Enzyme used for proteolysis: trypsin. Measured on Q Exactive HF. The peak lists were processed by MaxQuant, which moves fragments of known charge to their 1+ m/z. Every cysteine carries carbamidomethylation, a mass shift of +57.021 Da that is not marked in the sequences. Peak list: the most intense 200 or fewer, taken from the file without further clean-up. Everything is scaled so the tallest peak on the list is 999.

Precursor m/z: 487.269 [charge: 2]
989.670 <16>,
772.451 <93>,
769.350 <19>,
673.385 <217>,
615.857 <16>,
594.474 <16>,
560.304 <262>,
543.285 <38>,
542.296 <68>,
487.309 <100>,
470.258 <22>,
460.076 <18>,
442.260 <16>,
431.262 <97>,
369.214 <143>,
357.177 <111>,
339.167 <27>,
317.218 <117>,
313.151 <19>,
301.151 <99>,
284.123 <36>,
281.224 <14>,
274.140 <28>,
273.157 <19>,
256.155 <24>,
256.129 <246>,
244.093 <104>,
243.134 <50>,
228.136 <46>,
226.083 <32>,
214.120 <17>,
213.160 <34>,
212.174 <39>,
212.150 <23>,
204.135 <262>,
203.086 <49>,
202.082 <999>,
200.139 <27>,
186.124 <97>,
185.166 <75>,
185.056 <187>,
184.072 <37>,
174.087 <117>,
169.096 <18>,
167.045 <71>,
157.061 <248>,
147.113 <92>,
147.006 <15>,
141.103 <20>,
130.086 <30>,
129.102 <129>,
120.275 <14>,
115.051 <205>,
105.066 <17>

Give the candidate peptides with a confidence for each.
SNVIENLGK [very high, 99%]

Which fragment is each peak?
ion	m/z
y1	147.113
y2	204.135
y3	317.218
y4	431.262
y5	560.304
y6	673.385
y7	772.451
b2	202.082
b3	301.151
y1-H2O	129.102
y1-NH3	130.086
y2-H2O	186.124
y5-H2O	542.296
b2-H2O	184.072
b2-NH3	185.056
b3-NH3	284.123
a2	174.087
a3	273.157
int. VI-CO	185.166
int. NL-CO	200.139
int. VI	213.160
int. NV	214.120
int. EN-H2O	226.083
int. NL	228.136
int. IE	243.134
int. EN	244.093
int. IEN-H2O	339.167
int. IEN	357.177
int. IENL	470.258
b2 isotope	203.086

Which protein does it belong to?
Trigger factor (tig, Q0KBK5), residues 2 to 10.